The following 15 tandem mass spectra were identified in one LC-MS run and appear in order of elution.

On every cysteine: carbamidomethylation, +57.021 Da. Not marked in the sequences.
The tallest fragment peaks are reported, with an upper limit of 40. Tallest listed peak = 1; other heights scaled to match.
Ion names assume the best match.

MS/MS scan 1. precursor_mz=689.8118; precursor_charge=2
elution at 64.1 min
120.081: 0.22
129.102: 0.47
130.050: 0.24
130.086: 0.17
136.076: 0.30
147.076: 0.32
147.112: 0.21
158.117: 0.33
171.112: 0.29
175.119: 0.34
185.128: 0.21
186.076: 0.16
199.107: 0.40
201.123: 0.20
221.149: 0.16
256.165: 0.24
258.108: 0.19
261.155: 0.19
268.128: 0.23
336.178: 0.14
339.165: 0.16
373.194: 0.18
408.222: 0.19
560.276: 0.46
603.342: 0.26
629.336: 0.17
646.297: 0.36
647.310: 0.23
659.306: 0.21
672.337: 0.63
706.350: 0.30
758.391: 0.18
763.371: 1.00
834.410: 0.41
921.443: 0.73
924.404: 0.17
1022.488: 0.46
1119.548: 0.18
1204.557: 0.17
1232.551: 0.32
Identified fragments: 147.112: y1 +K, 261.155: y2 +N, 408.222: y3 +F, 706.350: y6 +PNS, 763.371: y7 +G, 834.410: y8 +A, 921.443: y9 +S, 1022.488: y10 +T, 1119.548: y11 +P, 560.276: y11 2+, 129.102: y1-H2O, 130.086: y1-NH3, 120.081: F immonium
Possible peptides:
* [+43.0058]-DTPTSAGPNSFNK [0.99]
PTMs: carbamylation on the N-terminus | Precursor neutral mass: 1377.609 Da

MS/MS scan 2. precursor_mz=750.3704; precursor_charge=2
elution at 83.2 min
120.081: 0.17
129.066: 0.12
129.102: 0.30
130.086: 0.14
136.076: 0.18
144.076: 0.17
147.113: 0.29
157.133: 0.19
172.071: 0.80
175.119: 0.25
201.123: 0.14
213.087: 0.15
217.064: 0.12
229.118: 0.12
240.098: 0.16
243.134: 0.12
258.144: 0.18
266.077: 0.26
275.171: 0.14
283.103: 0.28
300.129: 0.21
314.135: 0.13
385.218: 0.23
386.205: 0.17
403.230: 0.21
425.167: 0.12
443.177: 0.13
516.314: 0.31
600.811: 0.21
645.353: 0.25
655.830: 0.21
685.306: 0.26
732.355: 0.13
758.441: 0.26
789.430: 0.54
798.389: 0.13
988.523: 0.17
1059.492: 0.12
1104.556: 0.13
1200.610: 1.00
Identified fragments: 147.113: y1 +K, 275.171: y2 +Q, 403.230: y3 +Q, 516.314: y4 +I, 645.353: y5 +E, 758.441: y6 +L, 988.523: y8 +TE, 1200.610: y10 +PD, 600.811: y10 2+, 172.071: b1 +[+43.0058]-Q, 300.129: b2 +Q, 129.102: y1-H2O, 130.086: y1-NH3, 258.144: y2-NH3, 385.218: y3-H2O, 386.205: y3-NH3, 655.830: y11-H2O 2+, 283.103: b2-NH3, 144.076: a1, 213.087: PD internal, 243.134: EL internal, 314.135: PDT internal, 443.177: PDTE internal, 685.306: PDTELE internal
Possible peptides:
* [+43.0058]-QQPDTELEIQQK [0.99]
PTMs: carbamylation on the N-terminus | Precursor neutral mass: 1498.726 Da

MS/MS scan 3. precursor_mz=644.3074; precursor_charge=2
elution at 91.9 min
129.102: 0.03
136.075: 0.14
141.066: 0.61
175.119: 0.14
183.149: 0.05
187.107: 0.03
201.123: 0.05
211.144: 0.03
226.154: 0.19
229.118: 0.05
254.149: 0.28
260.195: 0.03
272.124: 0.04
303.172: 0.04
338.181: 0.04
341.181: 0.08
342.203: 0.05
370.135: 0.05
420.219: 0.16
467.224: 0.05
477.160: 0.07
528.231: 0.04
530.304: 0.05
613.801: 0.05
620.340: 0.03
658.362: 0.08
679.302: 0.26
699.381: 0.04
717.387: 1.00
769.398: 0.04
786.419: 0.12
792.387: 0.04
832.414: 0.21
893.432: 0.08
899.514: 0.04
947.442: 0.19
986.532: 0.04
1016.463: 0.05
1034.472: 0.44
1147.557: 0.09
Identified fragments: 175.119: y1 +R, 420.219: y4 +SAS, 620.340: y6 +TV, 717.387: y7 +P, 832.414: y8 +D, 947.442: y9 +D, 1034.472: y10 +S, 1147.557: y11 +L, 141.066: b1 +[+43.0058]-P, 254.149: b2 +L, 341.181: b3 +S, 699.381: y7-H2O, 1016.463: y10-H2O, 226.154: a2, 187.107: VS internal, 201.123: LS internal
Possible peptides:
* [+43.0058]-PLSDDPTVSASR [0.99]
PTMs: carbamylation on the N-terminus | Precursor neutral mass: 1286.600 Da
Looks chimeric with: DDYTIPDEYR, charge 2, m/z 643.78; its peaks: 338.181: y2, 467.224: y3, 679.302: y5, 792.387: y6, 893.432: y7

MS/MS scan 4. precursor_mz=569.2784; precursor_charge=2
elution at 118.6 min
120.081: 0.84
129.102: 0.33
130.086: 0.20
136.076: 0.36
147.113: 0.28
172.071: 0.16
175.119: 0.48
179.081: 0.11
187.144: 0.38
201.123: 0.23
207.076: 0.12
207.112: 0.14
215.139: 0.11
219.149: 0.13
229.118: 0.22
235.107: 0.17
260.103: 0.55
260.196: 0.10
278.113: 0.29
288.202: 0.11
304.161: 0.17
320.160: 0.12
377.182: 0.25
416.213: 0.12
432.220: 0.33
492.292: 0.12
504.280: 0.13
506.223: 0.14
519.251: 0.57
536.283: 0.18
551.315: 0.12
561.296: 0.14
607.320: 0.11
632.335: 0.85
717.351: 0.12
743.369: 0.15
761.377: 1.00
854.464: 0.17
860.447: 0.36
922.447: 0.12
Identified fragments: 175.119: y1 +R, 304.161: y2 +E, 432.220: y4 +GA, 519.251: y5 +S, 632.335: y6 +L, 761.377: y7 +E, 860.447: y8 +V, 278.113: b2 +[+43.0058]-SF, 377.182: b3 +V, 506.223: b4 +E, 743.369: y7-H2O, 260.103: b2-H2O, 201.123: LS internal, 229.118: VE internal, 120.081: F immonium
Possible peptides:
* [+43.0058]-SFVELSGAER [0.99]
PTMs: carbamylation on the N-terminus | Precursor neutral mass: 1136.542 Da

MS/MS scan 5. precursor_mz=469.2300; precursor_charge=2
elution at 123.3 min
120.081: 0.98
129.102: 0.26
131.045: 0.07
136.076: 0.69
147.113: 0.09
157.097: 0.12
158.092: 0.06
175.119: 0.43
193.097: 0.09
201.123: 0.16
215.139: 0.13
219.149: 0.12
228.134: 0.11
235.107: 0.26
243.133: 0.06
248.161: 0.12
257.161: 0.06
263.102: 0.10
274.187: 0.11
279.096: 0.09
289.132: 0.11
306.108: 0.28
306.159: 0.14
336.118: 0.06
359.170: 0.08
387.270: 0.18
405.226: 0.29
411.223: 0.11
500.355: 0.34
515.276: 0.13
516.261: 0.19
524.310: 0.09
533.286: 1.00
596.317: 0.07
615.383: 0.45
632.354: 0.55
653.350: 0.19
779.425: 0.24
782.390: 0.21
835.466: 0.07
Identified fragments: 175.119: y1 +R, 274.187: y2 +V, 405.226: y3 +M, 533.286: y4 +Q, 632.354: y5 +V, 779.425: y6 +F, 306.108: b2 +[+43.0058]-DF, 158.092: y1-NH3, 257.161: y2-NH3, 515.276: y4-H2O, 516.261: y4-NH3, 131.045: a1, 228.134: VQ internal, 120.081: F immonium
Possible peptides:
* [+43.0058]-DFVQMVR [0.99]
PTMs: carbamylation on the N-terminus | Precursor neutral mass: 936.445 Da

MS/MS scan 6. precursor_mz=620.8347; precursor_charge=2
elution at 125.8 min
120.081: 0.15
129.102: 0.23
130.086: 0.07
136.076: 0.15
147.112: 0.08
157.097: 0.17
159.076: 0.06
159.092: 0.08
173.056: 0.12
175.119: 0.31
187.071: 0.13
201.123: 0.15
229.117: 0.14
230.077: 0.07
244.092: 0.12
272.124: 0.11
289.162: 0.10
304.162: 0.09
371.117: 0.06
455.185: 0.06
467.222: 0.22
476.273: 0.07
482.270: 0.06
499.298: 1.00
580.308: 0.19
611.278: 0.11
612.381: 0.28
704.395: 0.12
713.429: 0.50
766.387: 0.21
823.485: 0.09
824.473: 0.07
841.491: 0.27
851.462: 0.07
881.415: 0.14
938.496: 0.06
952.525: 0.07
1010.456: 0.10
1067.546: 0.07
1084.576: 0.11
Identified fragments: 175.119: y1 +R, 289.162: y3 +GG, 499.298: y5 +PL, 612.381: y6 +L, 713.429: y7 +T, 841.491: y8 +Q, 1084.576: y10 +DQ, 157.097: b1 +[+43.0058]-L, 272.124: b2 +D, 482.270: y5-NH3, 823.485: y8-H2O, 476.273: y9-H2O 2+, 1067.546: y10-NH3, 611.278: b5-H2O, 129.102: a1, 244.092: DQ internal
Possible peptides:
* [+43.0058]-LDQQTLPLGGR [0.99]
PTMs: carbamylation on the N-terminus | Precursor neutral mass: 1239.655 Da

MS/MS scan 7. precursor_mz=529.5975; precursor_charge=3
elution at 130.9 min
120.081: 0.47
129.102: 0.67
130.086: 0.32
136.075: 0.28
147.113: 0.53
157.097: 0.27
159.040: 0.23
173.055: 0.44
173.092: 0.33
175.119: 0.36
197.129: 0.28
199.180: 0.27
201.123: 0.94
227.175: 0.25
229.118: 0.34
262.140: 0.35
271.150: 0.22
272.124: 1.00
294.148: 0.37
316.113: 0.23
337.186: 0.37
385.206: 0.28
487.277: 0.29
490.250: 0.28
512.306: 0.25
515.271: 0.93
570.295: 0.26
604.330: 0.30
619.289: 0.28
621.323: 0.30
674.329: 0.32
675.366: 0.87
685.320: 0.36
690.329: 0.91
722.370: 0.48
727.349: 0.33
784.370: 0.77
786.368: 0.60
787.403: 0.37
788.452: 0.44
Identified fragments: 147.113: y1 +K, 262.140: y2 +D, 490.250: y4 +DI, 619.289: y5 +E, 690.329: y6 +A, 271.150: b2 +[+43.0058]-AR, 515.271: b4 +PF, 727.349: b6 +PD, 784.370: b7 +G, 129.102: y1-H2O, 130.086: y1-NH3, 487.277: a4, 316.113: AED internal, 120.081: F immonium
Possible peptides:
* [+43.0058]-ARPFPDGLAEDIDK [0.99]
PTMs: carbamylation on the N-terminus | Precursor neutral mass: 1585.771 Da

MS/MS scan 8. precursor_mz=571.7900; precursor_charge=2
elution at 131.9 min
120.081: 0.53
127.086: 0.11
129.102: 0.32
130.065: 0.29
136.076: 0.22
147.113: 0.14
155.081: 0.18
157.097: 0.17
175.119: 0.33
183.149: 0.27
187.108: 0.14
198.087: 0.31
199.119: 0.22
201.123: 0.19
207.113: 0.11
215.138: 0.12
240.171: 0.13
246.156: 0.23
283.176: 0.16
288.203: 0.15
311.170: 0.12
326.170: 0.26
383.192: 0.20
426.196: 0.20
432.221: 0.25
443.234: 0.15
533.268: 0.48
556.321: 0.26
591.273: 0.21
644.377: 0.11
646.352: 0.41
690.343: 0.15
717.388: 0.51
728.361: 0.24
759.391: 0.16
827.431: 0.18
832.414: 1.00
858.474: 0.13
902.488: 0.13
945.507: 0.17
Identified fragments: 175.119: y1 +R, 246.156: y2 +A, 432.221: y4 +GE, 533.268: y5 +T, 646.352: y6 +I, 717.388: y7 +A, 832.414: y8 +D, 945.507: y9 +I, 198.087: b2 +[+43.0058]-GP, 311.170: b3 +I, 426.196: b4 +D, 283.176: a3, 215.138: IT internal, 326.170: PID internal
Possible peptides:
* [+43.0058]-GPIDAITGEAR [0.99]
PTMs: carbamylation on the N-terminus | Precursor neutral mass: 1141.565 Da

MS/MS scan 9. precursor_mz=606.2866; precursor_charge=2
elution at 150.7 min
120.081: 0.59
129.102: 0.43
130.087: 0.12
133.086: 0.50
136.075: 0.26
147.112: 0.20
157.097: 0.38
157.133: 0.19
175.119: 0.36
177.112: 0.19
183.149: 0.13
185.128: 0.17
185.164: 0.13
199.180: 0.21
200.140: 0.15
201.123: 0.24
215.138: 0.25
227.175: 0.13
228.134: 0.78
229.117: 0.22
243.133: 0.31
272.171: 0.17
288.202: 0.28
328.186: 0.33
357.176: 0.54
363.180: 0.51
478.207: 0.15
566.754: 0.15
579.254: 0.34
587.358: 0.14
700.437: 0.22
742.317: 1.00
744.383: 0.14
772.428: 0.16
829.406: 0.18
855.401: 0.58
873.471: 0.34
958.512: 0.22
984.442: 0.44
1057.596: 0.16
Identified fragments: 175.119: y1 +R, 363.180: y3 +MG, 478.207: y4 +D, 579.254: y5 +T, 742.317: y6 +Y, 855.401: y7 +I, 984.442: y8 +E, 228.134: b2 +[+43.0058]-AI, 357.176: b3 +E, 200.140: a2, 215.138: IE-CO internal, 243.133: IE internal, 136.075: Y immonium
Possible peptides:
* [+43.0058]-AIEIYTDMGR [0.99]
PTMs: carbamylation on the N-terminus | Precursor neutral mass: 1210.559 Da

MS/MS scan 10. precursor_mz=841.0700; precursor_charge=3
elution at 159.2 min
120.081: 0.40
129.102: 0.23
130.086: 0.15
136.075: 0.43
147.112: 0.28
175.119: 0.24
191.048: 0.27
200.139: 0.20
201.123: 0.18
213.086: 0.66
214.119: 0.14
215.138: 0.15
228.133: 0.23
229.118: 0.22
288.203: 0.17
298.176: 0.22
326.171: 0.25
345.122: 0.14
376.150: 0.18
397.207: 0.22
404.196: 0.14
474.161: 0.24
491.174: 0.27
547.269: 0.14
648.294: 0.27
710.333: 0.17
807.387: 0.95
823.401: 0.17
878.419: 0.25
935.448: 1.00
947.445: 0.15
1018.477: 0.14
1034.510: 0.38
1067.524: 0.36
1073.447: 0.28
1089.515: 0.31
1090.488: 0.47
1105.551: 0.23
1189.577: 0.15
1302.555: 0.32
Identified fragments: 147.112: y1 +K, 547.269: y5, 710.333: y6 +Y, 807.387: y7 +P, 404.196: y7 2+, 878.419: y8 +A, 935.448: y9 +G, 1034.510: y10 +V, 1105.551: y11 +A, 947.445: y18 2+, 228.133: b2 +NI, 1302.555: b12, 129.102: y1-H2O, 130.086: y1-NH3, 1073.447: b10-NH3, 200.139: a2, 201.123: DI-CO internal, 213.086: PD internal, 229.118: DI internal, 326.171: PDI internal, 376.150: YPD internal, 397.207: PDIA internal, 491.174: PYDD internal, 136.075: Y immonium
Possible peptides:
* NIGDINQDGYPDIAVGAPYDDLGK at M+1 [0.90]
PTMs: none | Precursor neutral mass: 2520.188 Da (M+1 peak)

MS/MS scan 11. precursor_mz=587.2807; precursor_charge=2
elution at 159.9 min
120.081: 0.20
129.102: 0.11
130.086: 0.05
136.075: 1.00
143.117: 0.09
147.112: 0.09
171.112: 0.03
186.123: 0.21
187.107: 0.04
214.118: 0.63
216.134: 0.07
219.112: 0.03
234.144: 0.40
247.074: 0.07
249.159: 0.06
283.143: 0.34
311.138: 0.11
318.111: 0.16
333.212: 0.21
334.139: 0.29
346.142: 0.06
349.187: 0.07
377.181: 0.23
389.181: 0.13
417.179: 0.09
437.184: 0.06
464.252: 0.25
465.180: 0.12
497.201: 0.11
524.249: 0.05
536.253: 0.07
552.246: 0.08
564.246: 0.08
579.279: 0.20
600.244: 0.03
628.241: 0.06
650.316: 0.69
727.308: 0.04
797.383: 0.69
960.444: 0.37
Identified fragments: 147.112: y1 +K, 234.144: y2 +S, 333.212: y3 +V, 464.252: y4 +M, 579.279: y5 +D, 650.316: y6 +A, 797.383: y7 +F, 960.444: y8 +Y, 214.118: b2 +[+43.0058]-GI, 377.181: b3 +Y, 524.249: b4 +F, 129.102: y1-H2O, 130.086: y1-NH3, 216.134: y2-H2O, 186.123: a2, 349.187: a3, 187.107: VS internal, 219.112: FA internal, 247.074: DM internal, 283.143: YF-CO internal, 311.138: YF internal, 318.111: ADM internal, 334.139: FAD internal, 346.142: DMV internal, 417.179: ADMV internal, 465.180: FADM internal, 497.201: YFAD internal, 120.081: F immonium, 136.075: Y immonium
Possible peptides:
* [+43.0058]-GIYFADMVSK [0.99]
PTMs: carbamylation on the N-terminus | Precursor neutral mass: 1172.547 Da

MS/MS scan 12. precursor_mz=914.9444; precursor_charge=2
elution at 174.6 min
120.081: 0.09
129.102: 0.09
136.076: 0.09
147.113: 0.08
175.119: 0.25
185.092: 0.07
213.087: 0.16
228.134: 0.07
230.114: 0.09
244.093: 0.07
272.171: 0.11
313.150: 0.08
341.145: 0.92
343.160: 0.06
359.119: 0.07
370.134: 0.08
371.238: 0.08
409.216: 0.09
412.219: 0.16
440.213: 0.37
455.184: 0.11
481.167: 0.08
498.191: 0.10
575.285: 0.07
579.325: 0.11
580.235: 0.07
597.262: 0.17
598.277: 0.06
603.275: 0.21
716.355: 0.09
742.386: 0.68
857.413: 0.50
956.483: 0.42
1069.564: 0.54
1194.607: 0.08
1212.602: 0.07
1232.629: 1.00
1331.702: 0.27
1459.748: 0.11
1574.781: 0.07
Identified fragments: 175.119: y1 +R, 409.216: y3 +AY, 579.325: y5 +GL, 742.386: y6 +Y, 857.413: y7 +D, 956.483: y8 +V, 1069.564: y9 +L, 1232.629: y10 +Y, 1331.702: y11 +V, 1459.748: y12 +Q, 1574.781: y13 +D, 370.134: b3 +[+43.0058]-NPD, 498.191: b4 +Q, 597.262: b5 +V, 481.167: b4-NH3, 580.235: b5-NH3, 185.092: PD-CO internal, 213.087: PD internal, 228.134: QV internal, 244.093: DQ internal, 341.145: PDQ internal, 343.160: DQV internal, 440.213: PDQV internal, 603.275: PDQVY internal, 716.355: PDQVYL internal, 136.076: Y immonium
Possible peptides:
* [+43.0058]-NPDQVYLVDYGLAYR [0.99]
PTMs: carbamylation on the N-terminus | Precursor neutral mass: 1827.874 Da

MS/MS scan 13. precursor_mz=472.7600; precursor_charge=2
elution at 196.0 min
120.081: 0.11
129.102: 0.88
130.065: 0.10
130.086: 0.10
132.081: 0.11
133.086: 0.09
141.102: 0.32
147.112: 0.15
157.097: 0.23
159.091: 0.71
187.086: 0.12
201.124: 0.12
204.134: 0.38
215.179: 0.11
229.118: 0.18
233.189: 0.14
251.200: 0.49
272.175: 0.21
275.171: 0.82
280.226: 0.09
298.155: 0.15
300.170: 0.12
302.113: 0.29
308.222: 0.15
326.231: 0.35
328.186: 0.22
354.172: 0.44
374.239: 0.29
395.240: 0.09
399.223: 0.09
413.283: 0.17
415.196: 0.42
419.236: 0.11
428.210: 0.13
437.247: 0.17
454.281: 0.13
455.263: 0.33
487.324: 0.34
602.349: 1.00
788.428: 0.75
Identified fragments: 147.112: y1 +K, 204.134: y2 +G, 275.171: y3 +A, 374.239: y4 +V, 487.324: y5 +L, 602.349: y6 +D, 788.428: y7 +W, 157.097: b1 +[+43.0058]-L, 130.086: y1-NH3, 129.102: a1, 201.124: DL-CO internal, 229.118: DL internal, 302.113: WD internal, 328.186: DLV internal, 399.223: DLVA internal, 415.196: WDL internal, 159.091: W immonium
Possible peptides:
* [+43.0058]-LWDLVAGK [0.99]
PTMs: carbamylation on the N-terminus | Precursor neutral mass: 943.505 Da

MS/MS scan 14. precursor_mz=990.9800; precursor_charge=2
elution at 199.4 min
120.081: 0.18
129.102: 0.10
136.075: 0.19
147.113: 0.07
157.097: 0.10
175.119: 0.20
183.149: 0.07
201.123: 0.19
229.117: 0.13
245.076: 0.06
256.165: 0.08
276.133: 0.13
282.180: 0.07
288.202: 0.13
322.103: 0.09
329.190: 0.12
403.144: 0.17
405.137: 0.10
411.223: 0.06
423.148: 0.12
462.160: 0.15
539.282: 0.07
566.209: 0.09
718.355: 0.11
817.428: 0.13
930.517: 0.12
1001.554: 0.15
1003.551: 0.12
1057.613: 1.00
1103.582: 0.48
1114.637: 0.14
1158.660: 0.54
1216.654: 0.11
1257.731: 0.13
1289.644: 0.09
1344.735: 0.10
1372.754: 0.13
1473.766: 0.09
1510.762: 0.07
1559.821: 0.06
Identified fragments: 175.119: y1 +R, 288.202: y2 +L, 1057.613: y9, 1158.660: y10 +T, 1257.731: y11 +V, 1372.754: y12 +D, 322.103: b2 +[+43.0058]-DY, 423.148: b3 +T, 405.137: b3-H2O, 462.160: b4-H2O, 201.123: VT internal, 245.076: ED internal, 403.144: TGED internal, 120.081: F immonium, 136.075: Y immonium
Possible peptides:
* [+43.0058]-DYTGEDVTPQNFLAVLR [0.99]
PTMs: carbamylation on the N-terminus | Precursor neutral mass: 1979.945 Da

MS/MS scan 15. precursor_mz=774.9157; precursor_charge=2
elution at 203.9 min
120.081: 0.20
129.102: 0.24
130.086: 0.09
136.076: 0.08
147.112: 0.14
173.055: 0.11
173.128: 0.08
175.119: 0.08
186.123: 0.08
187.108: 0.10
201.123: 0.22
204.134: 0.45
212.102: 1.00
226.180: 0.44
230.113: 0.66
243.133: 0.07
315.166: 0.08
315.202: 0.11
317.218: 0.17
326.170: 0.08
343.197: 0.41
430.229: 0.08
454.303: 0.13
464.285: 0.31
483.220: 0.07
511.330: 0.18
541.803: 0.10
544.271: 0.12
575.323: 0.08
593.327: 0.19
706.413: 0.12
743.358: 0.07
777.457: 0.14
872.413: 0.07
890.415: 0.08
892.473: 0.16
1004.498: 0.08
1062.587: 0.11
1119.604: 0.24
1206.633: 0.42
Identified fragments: 147.112: y1 +K, 204.134: y2 +G, 317.218: y3 +I, 464.285: y4 +F, 593.327: y5 +E, 706.413: y6 +L, 892.473: y8 +DA, 1062.587: y10 +GL, 1119.604: y11 +G, 1206.633: y12 +S, 230.113: b2 +[+43.0058]-SV, 343.197: b3 +I, 430.229: b4 +S, 544.271: b6 +GG, 129.102: y1-H2O, 130.086: y1-NH3, 186.123: y2-H2O, 187.108: y2-NH3, 575.323: y5-H2O, 212.102: b2-H2O, 315.202: a3, 173.128: IS-CO internal, 201.123: IS internal, 243.133: LE internal, 315.166: ISGG internal, 120.081: F immonium
Possible peptides:
* [+43.0058]-SVISGGLDALEFIGK [0.99]
PTMs: carbamylation on the N-terminus | Precursor neutral mass: 1547.817 Da

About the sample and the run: Origin (species): Homo sapiens. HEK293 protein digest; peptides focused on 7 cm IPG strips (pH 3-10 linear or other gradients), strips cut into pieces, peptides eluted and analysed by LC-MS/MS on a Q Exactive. Protein cleavage by trypsin. Fragmentation method: HCD.